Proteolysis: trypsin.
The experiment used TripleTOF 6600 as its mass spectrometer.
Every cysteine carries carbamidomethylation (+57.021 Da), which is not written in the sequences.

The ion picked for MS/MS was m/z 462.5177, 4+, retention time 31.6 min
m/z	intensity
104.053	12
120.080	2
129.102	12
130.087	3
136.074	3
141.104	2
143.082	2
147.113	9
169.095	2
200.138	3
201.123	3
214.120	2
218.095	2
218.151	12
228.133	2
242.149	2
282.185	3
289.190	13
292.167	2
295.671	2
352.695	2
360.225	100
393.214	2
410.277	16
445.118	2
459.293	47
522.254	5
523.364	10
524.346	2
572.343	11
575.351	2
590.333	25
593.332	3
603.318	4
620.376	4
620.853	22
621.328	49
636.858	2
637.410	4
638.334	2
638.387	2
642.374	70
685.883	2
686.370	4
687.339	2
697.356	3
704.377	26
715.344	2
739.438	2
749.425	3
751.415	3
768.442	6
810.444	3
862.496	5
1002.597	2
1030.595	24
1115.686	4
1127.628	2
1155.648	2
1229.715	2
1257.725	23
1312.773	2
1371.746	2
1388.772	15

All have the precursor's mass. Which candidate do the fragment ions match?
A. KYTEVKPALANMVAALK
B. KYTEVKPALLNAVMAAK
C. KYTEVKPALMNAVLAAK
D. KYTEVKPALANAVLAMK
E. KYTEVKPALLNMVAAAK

(E)

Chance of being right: 0.99
Matched peaks: [(360.225, "y4"), (621.328, "b5"), (459.293, "y5"), (704.377, "y7"), (590.333, "y6"), (1030.595, "b9"), (1257.725, "b11"), (620.853, "b11-NH3 2+"), (410.277, "KPAL internal"), (1388.772, "b12"), (289.190, "y3"), (218.151, "y2"), (129.102, "y1-H2O"), (104.053, "imm M"), (572.343, "b10 2+"), (147.113, "y1"), (522.254, "b4"), (686.370, "b12-NH3 2+"), (603.318, "b5-H2O"), (201.123, "y2-NH3"), (136.074, "imm Y"), (130.087, "y1-NH3"), (200.138, "y2-H2O"), (749.425, "b6"), (593.332, "a5"), (295.671, "y6 2+"), (1002.597, "a9"), (143.082, "AA internal"), (228.133, "LN internal"), (242.149, "VAA internal"), (292.167, "b2"), (352.695, "y7 2+"), (685.883, "b12-H2O 2+"), (1371.746, "b12-NH3"), (214.120, "AAA internal"), (393.214, "b3")]